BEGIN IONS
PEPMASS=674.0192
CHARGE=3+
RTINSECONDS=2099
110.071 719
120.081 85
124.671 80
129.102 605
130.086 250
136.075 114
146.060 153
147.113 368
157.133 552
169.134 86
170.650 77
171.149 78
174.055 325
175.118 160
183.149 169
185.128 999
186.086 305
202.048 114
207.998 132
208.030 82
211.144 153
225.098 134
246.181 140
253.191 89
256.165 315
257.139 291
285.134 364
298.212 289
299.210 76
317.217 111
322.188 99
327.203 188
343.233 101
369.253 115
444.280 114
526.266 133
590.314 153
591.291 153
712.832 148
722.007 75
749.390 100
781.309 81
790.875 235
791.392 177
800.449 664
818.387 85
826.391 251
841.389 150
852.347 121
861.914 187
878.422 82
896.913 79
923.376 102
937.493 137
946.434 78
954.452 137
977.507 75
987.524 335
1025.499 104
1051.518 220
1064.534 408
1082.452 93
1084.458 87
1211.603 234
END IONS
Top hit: LALAAGVDDEQHPIGTDAVK
How sure: confident
Other possibilities: none close
Theoretical neutral mass: 2019.0273 Da; Precursor error: +4.2 ppm; Intensity explained: 51%; Backbone bonds with an ion: 10 of 19; Measured neutral mass: 2019.036 Da; Order not shown by the fragments: L1-A2, G6-V7, D8-H12, P13-I14, G15-D17
Peak labels: 110.071 = imm H, 129.102 = y1-H2O, 130.086 = y1-NH3, 147.113 = y1, 157.133 = a2, 183.149 = PI-CO internal, 185.128 = b2, 211.144 = PI internal, 246.181 = y2, 256.165 = ALA internal, 298.212 = b3, 317.217 = y3, 327.203 = ALAA internal, 369.253 = b4, 590.314 = y6, 712.832 = y13²⁺, 790.875 = y15²⁺, 800.449 = y8, 826.391 = y16²⁺, 861.914 = y17²⁺

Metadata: Peptides were generated by digestion with trypsin. The peptide ions were fragmented by HCD; the mass spectrometer was Q Exactive.